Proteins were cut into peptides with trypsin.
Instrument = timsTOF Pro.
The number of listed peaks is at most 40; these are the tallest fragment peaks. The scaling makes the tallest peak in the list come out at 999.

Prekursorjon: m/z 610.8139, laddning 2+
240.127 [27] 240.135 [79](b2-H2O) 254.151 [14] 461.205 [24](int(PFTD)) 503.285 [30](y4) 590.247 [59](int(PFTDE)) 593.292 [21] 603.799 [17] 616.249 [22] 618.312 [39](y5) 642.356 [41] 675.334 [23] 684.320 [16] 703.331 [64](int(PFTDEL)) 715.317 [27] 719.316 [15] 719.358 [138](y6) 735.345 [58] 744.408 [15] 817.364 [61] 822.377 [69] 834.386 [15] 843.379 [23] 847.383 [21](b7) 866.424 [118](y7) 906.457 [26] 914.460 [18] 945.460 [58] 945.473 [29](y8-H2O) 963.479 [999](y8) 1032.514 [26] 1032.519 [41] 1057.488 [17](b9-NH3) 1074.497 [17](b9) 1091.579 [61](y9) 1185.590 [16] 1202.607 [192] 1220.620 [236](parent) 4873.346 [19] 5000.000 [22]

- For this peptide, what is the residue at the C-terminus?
  Lysine [K].

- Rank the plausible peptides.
  EKPFTDELNK
Posterior probability: 0.99
Alternative assignments: n/a